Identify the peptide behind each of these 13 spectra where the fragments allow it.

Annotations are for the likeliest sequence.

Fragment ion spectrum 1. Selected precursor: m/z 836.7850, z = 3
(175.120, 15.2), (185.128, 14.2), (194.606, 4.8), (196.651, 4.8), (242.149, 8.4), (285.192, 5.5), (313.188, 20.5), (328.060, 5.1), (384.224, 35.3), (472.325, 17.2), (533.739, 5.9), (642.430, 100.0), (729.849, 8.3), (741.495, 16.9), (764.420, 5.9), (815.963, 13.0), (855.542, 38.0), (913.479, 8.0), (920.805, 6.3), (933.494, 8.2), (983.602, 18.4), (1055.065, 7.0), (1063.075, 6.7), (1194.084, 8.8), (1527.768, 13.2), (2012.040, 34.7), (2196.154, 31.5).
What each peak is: [(175.120, "y1"), (472.325, "y4"), (642.430, "y6"), (741.495, "y7"), (855.542, "y8"), (983.602, "y9"), (1527.768, "y14"), (2012.040, "y18"), (1063.075, "y19^2+"), (2196.154, "y20"), (185.128, "b2"), (313.188, "b3"), (384.224, "b4"), (285.192, "a3"), (242.149, "int(LQ)")]
Likeliest peptide: ALQAIE(cam)GLKGDNEEQNVGIALLR (prob. 0.55); ALQAIEGLK(cam)GDNEEQNVGIALLR (prob. 0.05); something unlisted (prob. 0.40)
The doubt is over which residue is modified.

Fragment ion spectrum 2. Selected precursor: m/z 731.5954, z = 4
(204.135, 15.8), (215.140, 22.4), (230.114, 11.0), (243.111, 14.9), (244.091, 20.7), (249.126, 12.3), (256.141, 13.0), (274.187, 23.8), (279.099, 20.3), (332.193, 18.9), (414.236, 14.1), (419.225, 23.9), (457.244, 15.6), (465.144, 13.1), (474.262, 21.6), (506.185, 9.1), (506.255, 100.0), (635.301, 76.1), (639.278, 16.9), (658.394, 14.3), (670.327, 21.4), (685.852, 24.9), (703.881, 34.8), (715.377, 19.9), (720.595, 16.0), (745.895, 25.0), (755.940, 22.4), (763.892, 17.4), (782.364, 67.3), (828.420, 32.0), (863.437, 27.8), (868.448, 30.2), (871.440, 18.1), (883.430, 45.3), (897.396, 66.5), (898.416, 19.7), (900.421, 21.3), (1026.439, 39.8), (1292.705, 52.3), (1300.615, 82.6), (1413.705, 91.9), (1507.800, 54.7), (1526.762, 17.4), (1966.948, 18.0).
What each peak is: [(204.135, "y2"), (332.193, "y4"), (419.225, "y5"), (506.255, "y6"), (635.301, "y7"), (782.364, "y8"), (897.396, "y9"), (1026.439, "y10"), (414.236, "b3"), (1300.615, "b10"), (1413.705, "b11"), (763.892, "b12^2+"), (828.420, "b13^2+"), (868.448, "b7-18"), (215.140, "a2"), (243.111, "int(GGQ)"), (244.091, "int(EGG)")]
Likeliest peptide: LEK(carb)EIETYHNLLEGGQEDFESSGAGK (prob. 0.80); (carb)-LEKEIETYHNLLEGGQEDFESSGAGK (prob. 0.10)
The doubt is over which residue is modified.

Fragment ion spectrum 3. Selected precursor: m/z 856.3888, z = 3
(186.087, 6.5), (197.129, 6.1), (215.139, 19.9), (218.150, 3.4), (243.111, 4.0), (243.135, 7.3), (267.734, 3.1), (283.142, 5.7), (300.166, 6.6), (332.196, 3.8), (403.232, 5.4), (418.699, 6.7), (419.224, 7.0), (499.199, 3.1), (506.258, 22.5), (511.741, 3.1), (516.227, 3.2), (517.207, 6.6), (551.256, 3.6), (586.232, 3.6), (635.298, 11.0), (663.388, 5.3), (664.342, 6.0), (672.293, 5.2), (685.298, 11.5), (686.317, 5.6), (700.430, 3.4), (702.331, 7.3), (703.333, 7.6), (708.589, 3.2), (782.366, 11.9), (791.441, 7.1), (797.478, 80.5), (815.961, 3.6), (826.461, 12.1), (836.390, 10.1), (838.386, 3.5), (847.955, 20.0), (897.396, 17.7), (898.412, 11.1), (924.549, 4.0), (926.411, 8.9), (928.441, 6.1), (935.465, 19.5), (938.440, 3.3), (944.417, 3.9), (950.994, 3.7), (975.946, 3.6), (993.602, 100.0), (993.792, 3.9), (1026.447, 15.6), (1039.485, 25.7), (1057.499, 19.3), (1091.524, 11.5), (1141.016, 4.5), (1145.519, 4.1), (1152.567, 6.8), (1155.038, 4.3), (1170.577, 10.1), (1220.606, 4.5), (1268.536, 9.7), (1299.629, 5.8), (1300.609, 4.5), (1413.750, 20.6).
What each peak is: [(332.196, "y4"), (419.224, "y5"), (506.258, "y6"), (635.298, "y7"), (782.366, "y8"), (897.396, "y9"), (1026.447, "y10"), (1268.536, "y13"), (243.135, "b2"), (944.417, "b7"), (1057.499, "b8"), (1170.577, "b9"), (1299.629, "b10"), (926.411, "b7-18"), (1039.485, "b8-18"), (1152.567, "b9-18"), (215.139, "a2"), (186.087, "int(GAG)"), (243.111, "int(GGQ)")]
Likeliest peptide: EIETYH(cam)NLLEGGQEDFESSGAGK (prob. 0.40); EIE(cam)TYHNLLEGGQEDFESSGAGK (prob. 0.30); something unlisted (prob. 0.30)
The doubt is over which residue is modified.

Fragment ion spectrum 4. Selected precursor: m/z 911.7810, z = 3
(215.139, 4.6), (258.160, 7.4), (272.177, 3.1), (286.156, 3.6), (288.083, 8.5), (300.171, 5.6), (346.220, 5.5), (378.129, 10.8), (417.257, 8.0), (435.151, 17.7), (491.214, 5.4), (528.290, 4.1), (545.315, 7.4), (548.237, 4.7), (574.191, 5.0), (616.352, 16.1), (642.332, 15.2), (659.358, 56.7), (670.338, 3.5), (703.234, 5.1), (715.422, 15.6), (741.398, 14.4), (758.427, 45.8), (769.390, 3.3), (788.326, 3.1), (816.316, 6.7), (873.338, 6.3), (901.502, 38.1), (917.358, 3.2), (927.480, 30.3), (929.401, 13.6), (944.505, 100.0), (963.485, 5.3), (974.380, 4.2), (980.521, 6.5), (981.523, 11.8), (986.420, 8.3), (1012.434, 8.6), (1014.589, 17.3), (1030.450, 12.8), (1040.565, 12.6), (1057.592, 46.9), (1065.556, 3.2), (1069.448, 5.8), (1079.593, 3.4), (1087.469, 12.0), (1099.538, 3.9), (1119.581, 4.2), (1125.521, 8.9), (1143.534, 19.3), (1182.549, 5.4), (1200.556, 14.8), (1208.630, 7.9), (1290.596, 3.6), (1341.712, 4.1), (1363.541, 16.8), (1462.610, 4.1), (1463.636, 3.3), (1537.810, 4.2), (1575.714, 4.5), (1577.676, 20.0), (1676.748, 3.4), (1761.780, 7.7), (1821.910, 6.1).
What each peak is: nothing assigned
Likeliest peptide: unassigned

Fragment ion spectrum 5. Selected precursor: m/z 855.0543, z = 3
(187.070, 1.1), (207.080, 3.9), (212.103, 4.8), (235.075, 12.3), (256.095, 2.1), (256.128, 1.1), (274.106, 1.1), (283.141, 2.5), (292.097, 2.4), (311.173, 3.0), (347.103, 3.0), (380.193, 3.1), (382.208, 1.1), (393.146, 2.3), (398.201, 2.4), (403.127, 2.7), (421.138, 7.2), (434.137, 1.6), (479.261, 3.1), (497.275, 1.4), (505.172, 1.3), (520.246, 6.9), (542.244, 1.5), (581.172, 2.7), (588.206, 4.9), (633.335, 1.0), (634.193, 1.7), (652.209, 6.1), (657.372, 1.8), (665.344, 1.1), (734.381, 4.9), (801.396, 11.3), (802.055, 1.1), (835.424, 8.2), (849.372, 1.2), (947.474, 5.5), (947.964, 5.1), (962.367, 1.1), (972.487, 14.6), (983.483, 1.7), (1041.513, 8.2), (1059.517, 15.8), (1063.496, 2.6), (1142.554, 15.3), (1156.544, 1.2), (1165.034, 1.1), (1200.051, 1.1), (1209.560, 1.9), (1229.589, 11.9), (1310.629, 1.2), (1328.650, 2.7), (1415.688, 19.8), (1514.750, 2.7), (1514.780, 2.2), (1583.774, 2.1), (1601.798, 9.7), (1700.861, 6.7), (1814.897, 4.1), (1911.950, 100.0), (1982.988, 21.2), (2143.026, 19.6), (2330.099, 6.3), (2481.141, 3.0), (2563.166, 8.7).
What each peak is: [(520.246, "y6"), (633.335, "y7"), (734.381, "y8"), (835.424, "y9"), (972.487, "y10"), (1059.517, "y11"), (1142.554, "y12"), (1229.589, "y13"), (1328.650, "y14"), (1415.688, "y15"), (1514.750, "y16"), (1601.798, "y17"), (801.396, "y17^2+"), (1700.861, "y18"), (1814.897, "y19"), (1911.950, "y20"), (1982.988, "y21"), (2143.026, "y22"), (1165.034, "y24^2+"), (235.075, "b2"), (292.097, "b3"), (421.138, "b4"), (581.172, "b5"), (652.209, "b6"), (962.367, "b9"), (1041.513, "y11-18"), (1310.629, "y14-18"), (1583.774, "y17-18"), (947.474, "y20-18^2+"), (947.964, "y20-17^2+"), (983.483, "y21-17^2+"), (1063.496, "y22-17^2+"), (1156.544, "y24-17^2+"), (1200.051, "y25-17^2+"), (403.127, "b4-18"), (588.206, "b6-64"), (634.193, "b6-18"), (207.080, "a2"), (393.146, "a4"), (849.372, "precursor-17^3+"), (187.070, "int(GE)"), (212.103, "int(PN)"), (256.095, "int(SGE-18)"), (274.106, "int(SGE)"), (283.141, "int(APN)"), (311.173, "int(PNV)"), (347.103, "int(GEC(cam))"), (382.208, "int(APNV)"), (398.201, "int(PNVS)"), (434.137, "int(SGEC(cam))"), (497.275, "int(PNVSV)")]
Likeliest peptide: M(ox)SGEC(cam)APNVSVSVST(-h2o)SHTTISGGGSR (prob. 0.75); M(ox)SGEC(cam)APNVSVSVSTS(-h2o)HTTISGGGSR (prob. 0.15)
The doubt is over which residue is modified.

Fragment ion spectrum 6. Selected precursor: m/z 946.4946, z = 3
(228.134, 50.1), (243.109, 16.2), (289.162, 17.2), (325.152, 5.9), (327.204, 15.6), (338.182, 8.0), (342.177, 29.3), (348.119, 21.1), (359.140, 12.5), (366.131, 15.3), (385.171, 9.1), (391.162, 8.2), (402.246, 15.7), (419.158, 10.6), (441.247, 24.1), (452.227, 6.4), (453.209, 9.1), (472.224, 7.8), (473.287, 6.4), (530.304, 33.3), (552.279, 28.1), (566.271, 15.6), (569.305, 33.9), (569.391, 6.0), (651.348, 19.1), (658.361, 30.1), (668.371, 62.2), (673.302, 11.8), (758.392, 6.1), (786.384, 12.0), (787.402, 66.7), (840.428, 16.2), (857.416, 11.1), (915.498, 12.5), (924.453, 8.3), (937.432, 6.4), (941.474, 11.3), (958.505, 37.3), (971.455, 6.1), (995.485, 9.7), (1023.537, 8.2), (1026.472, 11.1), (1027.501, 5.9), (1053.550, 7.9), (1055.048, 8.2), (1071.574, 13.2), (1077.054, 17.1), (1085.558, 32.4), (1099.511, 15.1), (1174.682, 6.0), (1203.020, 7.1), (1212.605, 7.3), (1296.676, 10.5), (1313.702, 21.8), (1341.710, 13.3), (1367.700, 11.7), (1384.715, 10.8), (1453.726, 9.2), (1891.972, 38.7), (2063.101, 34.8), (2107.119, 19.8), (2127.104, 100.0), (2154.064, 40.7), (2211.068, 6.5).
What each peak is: [(289.162, "y2"), (402.246, "y3"), (473.287, "y4"), (530.304, "y5"), (658.361, "y6"), (787.402, "y7"), (958.505, "y8"), (1071.574, "y9"), (1313.702, "y11"), (1384.715, "y12"), (1085.558, "y20^2+"), (228.134, "b2"), (327.204, "b3"), (441.247, "b4"), (569.305, "b5"), (668.371, "b6"), (1453.726, "b14"), (941.474, "y8-17"), (1296.676, "y11-17"), (1367.700, "y12-17"), (1053.550, "y20-64^2+"), (1077.054, "y20-17^2+"), (552.279, "b5-17"), (651.348, "b6-17"), (243.109, "int(NQ)"), (342.177, "int(QVN)"), (359.140, "int(PGGM(ox))"), (472.224, "int(PGGM(ox)I)")]
Likeliest peptide: VQVNQVPGGM(ox)ISNLANQLK(carb)EQGALNR (prob. 0.85); something unlisted (prob. 0.15)

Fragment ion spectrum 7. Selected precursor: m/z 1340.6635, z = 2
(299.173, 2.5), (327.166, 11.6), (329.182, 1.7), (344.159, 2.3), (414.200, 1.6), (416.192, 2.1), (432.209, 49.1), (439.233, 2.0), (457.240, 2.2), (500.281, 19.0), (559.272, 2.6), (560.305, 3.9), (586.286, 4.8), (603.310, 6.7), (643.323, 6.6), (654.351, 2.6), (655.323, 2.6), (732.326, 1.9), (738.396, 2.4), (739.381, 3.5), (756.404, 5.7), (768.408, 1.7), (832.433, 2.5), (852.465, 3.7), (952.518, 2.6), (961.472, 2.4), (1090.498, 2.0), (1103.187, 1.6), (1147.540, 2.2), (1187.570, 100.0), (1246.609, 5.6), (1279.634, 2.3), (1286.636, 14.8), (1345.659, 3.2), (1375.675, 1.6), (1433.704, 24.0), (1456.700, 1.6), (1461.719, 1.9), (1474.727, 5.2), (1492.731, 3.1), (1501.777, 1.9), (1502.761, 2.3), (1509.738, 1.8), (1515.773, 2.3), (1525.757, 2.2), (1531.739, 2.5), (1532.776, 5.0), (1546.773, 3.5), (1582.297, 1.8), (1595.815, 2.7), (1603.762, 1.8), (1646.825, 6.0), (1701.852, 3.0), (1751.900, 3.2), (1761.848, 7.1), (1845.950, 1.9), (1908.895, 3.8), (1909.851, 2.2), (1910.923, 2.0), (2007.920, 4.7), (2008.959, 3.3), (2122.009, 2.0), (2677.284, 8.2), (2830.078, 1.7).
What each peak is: [(500.281, "y4"), (832.433, "y7"), (961.472, "y8"), (1090.498, "y9"), (1187.570, "y10"), (1286.636, "y11"), (1433.704, "y12"), (1532.776, "y13"), (1646.825, "y14"), (1761.848, "y15"), (1908.895, "y16"), (2007.920, "y17"), (559.272, "b6"), (1147.540, "b11"), (1246.609, "b12"), (1492.731, "b14"), (1515.773, "y13-17"), (654.351, "b7-18"), (1375.675, "b13-18"), (1474.727, "b14-18")]
Likeliest peptide: ASITGEIVM(ox)DNVFVPEENAFPEVR picked at isotope +1 (prob. 0.90)

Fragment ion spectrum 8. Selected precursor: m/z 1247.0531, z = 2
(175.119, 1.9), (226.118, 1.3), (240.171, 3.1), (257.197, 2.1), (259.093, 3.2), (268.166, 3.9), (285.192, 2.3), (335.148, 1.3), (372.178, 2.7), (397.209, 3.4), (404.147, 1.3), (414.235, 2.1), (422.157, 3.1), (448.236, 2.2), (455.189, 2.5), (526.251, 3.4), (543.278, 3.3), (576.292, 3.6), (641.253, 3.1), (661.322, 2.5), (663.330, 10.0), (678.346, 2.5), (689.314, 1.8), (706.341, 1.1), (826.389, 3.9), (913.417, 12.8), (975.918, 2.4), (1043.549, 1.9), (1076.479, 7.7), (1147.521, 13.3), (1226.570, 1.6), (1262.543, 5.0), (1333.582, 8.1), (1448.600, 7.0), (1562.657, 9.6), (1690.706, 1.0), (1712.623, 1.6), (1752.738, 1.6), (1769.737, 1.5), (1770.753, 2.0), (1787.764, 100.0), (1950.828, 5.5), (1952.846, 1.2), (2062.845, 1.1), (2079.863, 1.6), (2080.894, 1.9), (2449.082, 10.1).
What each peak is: [(175.119, "y1"), (335.148, "y2"), (448.236, "y3"), (576.292, "y5"), (663.330, "y6"), (826.389, "y7"), (913.417, "y8"), (1076.479, "y9"), (1147.521, "y10"), (1262.543, "y11"), (1333.582, "y12"), (1448.600, "y13"), (1562.657, "y14"), (1690.706, "y15"), (1787.764, "y16"), (1950.828, "y17"), (975.918, "y17^2+"), (2079.863, "y18"), (285.192, "b2"), (414.235, "b3"), (543.278, "b4"), (706.341, "b5"), (1769.737, "y16-18"), (1770.753, "y16-17"), (2062.845, "y18-17"), (268.166, "b2-17"), (397.209, "b3-17"), (526.251, "b4-17"), (689.314, "b5-17"), (257.197, "a2"), (678.346, "a5"), (226.118, "int(PQ)"), (259.093, "int(EE)"), (372.178, "int(LEE)"), (404.147, "int(EEY-18)"), (422.157, "int(EEY)"), (455.189, "int(PQND)"), (641.253, "int(PQNDAD)")]
Likeliest peptide: (carb)-KLEEYPQNDADAYSYSGALC(cam)R (prob. 0.80); K(carb)LEEYPQNDADAYSYSGALC(cam)R (prob. 0.10)
The doubt is over which residue is modified.

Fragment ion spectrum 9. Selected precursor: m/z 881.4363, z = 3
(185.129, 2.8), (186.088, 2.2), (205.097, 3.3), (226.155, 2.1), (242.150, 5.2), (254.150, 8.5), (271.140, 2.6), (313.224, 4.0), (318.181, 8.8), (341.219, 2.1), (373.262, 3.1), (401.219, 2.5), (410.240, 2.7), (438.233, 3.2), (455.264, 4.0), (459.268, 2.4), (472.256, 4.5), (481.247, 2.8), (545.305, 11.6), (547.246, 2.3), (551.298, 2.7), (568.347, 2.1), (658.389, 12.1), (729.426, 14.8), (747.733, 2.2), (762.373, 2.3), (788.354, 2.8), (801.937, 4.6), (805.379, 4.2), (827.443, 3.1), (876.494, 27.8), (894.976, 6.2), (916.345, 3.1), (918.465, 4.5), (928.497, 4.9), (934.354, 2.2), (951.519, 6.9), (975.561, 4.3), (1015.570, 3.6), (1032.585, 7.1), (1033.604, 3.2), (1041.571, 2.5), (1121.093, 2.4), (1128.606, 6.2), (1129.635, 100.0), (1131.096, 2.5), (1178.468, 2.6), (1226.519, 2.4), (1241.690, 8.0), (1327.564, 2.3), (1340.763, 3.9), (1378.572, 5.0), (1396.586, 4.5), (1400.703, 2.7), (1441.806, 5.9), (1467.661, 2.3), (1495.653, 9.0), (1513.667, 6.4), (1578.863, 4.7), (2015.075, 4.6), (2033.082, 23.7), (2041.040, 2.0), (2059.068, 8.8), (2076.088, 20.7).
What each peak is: [(545.305, "y5"), (658.389, "y6"), (729.426, "y7"), (876.494, "y8"), (975.561, "y9"), (1032.585, "y10"), (1129.635, "y11"), (205.097, "b2"), (318.181, "b3"), (481.247, "b4"), (1226.519, "b10"), (1327.564, "b11"), (1513.667, "b13"), (1396.586, "b12-18"), (1495.653, "b13-18"), (185.129, "int(AI)"), (242.150, "int(AIG)"), (254.150, "int(VPG)"), (401.219, "int(PGVF)"), (472.256, "int(PGVFA)")]
Likeliest peptide: GFIYVDDHC(triox)KTSVPGVFAIGDVVR (prob. 0.70); something unlisted (prob. 0.30)

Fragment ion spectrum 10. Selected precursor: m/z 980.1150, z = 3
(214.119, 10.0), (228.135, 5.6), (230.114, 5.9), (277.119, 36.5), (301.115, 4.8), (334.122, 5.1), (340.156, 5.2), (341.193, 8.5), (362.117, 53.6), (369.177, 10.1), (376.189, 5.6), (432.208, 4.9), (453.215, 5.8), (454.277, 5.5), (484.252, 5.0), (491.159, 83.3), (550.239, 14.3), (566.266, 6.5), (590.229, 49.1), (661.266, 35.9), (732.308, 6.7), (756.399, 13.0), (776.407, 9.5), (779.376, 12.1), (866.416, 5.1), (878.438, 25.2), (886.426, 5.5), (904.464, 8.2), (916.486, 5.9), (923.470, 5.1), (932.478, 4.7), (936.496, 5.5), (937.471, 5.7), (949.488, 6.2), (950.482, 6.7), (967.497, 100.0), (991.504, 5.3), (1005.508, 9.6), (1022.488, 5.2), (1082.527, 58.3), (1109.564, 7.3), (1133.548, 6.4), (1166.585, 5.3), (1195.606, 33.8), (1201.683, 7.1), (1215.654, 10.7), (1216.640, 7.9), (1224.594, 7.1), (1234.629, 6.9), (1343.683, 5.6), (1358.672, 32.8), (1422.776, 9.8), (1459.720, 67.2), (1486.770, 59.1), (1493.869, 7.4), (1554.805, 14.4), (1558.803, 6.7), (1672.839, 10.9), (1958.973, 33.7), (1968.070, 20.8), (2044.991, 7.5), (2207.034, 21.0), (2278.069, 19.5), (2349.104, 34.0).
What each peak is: [(341.193, "y3"), (454.277, "y4"), (756.399, "y7"), (967.497, "y9"), (484.252, "y9^2+"), (1082.527, "y10"), (1195.606, "y11"), (1358.672, "y12"), (1459.720, "y13"), (1672.839, "y15"), (1022.488, "y19^2+"), (2207.034, "y20"), (2278.069, "y21"), (2349.104, "y22"), (1224.594, "y23^2+"), (362.117, "b3"), (491.159, "b4"), (590.229, "b5"), (661.266, "b6"), (732.308, "b7"), (949.488, "y9-18"), (334.122, "a3"), (214.119, "int(NV)"), (277.119, "int(FE)"), (301.115, "int(DQG)"), (376.189, "int(FEV)")]
Likeliest peptide: C(pyrocam)AFEVAAYDQGANVTYIDPNSSQIGHK (prob. 0.70); something unlisted (prob. 0.30)

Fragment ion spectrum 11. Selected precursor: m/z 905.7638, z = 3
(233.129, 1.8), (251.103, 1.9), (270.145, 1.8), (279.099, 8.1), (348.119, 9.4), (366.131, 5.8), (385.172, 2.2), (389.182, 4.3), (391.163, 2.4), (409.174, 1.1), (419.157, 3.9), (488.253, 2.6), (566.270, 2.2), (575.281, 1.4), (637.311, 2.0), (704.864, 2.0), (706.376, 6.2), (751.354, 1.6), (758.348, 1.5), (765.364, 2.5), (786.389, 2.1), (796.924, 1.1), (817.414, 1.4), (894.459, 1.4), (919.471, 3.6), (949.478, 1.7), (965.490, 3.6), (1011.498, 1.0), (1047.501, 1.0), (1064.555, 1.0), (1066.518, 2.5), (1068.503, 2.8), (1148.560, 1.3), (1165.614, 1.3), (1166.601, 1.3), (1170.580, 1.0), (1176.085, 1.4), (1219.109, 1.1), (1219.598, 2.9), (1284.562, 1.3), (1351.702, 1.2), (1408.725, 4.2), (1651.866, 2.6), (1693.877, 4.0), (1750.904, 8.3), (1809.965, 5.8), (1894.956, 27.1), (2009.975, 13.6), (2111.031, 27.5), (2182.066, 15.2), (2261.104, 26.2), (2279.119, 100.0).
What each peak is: [(566.270, "y4"), (894.459, "y6"), (965.490, "y7"), (1064.555, "y8"), (1165.614, "y9"), (1351.702, "y10"), (1408.725, "y11"), (704.864, "y11^2+"), (796.924, "y13^2+"), (1693.877, "y14"), (1750.904, "y15"), (919.471, "y16^2+"), (1894.956, "y17"), (2009.975, "y18"), (2111.031, "y19"), (2182.066, "y20"), (2279.119, "y21"), (1219.109, "y23^2+"), (279.099, "b2"), (366.131, "b3"), (1047.501, "y19-17^2+"), (2261.104, "y21-18"), (348.119, "b3-18"), (419.157, "b4-18"), (1066.518, "b21-18^2+"), (251.103, "a2"), (270.145, "int(PAT)"), (385.172, "int(PATD)")]
Likeliest peptide: YDSAPATDGSGTALGWTVAWK(me)NNYR (prob. 0.90)

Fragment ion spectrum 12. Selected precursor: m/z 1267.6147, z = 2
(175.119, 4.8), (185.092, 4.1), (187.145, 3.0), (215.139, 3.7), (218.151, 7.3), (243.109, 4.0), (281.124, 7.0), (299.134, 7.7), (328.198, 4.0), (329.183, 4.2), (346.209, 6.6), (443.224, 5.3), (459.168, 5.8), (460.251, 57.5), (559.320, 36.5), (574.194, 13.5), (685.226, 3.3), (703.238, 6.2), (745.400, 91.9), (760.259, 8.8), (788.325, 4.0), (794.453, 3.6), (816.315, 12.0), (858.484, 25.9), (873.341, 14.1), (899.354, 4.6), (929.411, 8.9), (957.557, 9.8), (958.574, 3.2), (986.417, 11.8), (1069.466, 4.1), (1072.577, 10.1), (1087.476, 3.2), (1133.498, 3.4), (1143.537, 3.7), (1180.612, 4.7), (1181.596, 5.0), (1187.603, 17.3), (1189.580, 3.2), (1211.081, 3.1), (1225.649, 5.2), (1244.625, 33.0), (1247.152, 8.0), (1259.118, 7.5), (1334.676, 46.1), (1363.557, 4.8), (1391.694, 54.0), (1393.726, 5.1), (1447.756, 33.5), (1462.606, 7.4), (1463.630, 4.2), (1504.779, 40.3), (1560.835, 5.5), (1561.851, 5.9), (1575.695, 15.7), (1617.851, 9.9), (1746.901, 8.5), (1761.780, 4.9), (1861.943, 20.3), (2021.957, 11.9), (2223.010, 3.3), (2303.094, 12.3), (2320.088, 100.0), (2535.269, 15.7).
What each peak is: [(218.151, "y2"), (346.209, "y3"), (460.251, "y4"), (559.320, "y5"), (745.400, "y6"), (858.484, "y7"), (957.557, "y8"), (1072.577, "y9"), (1244.625, "y10"), (1391.694, "y11"), (1504.779, "y12"), (1617.851, "y13"), (1746.901, "y14"), (1861.943, "y15"), (2021.957, "y16"), (2320.088, "y19"), (1211.081, "y20^2+"), (215.139, "b2"), (788.325, "b7"), (1143.537, "b10"), (328.198, "y3-18"), (329.183, "y3-17"), (443.224, "y4-17"), (899.354, "b8-18"), (187.145, "a2"), (185.092, "int(PS)"), (243.109, "int(NQ)"), (281.124, "int(PSN-18)"), (299.134, "int(PSN)"), (459.168, "int(PSNC(cam))"), (574.194, "int(PSNC(cam)D)"), (703.238, "int(PSNC(cam)DE)")]
Likeliest peptide: LTPSNC(cam)DELLFD(cam)DVIWVNQAK (prob. 0.40); LTPSNC(cam)DE(cam)LLFDDVIWVNQAK (prob. 0.30); something unlisted (prob. 0.30)
The doubt is over which residue is modified.

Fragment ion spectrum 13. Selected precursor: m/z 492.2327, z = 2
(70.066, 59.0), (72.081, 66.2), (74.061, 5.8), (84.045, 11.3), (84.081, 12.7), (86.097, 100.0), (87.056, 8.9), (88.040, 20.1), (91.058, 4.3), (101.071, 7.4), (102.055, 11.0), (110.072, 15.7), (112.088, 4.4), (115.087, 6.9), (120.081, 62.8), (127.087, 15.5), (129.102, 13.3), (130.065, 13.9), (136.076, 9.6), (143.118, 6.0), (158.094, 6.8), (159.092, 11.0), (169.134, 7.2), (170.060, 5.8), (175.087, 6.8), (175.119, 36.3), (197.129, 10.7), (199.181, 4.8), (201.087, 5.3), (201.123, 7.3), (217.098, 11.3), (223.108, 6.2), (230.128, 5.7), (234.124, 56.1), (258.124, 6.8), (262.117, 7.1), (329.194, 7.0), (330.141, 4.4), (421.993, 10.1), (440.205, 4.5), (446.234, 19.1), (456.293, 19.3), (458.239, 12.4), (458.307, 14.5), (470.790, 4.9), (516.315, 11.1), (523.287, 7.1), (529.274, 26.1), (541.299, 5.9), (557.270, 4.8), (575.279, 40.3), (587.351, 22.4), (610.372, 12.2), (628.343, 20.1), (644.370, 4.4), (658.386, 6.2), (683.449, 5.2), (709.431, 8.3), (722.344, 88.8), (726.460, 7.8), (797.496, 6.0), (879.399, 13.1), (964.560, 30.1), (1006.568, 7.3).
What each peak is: [(175.119, "y1"), (446.234, "y3"), (575.279, "y4"), (722.344, "y5"), (262.117, "b2"), (158.094, "y1-17"), (330.141, "y2-17"), (557.270, "y4-18"), (87.056, "a1"), (234.124, "a2"), (72.081, "immonium V"), (84.045, "immonium E-18"), (102.055, "immonium E"), (112.088, "immonium R-17"), (120.081, "immonium F")]
Likeliest peptide: NFFEVD(cam)R (prob. 0.50); something unlisted (prob. 0.50)

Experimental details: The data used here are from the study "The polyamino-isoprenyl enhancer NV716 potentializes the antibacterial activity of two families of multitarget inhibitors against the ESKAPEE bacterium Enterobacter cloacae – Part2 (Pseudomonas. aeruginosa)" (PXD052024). Derived from Pseudomonas aeruginosa BWHPSA046. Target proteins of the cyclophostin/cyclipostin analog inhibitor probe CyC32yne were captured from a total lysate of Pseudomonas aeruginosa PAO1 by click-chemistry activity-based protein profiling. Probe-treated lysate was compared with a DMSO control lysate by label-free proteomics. Enzyme used for proteolysis: trypsin. The mass spectrometer was Q Exactive Plus. Peaks come from MaxQuant's processed lists, in which most multiply charged fragments are given as 1+.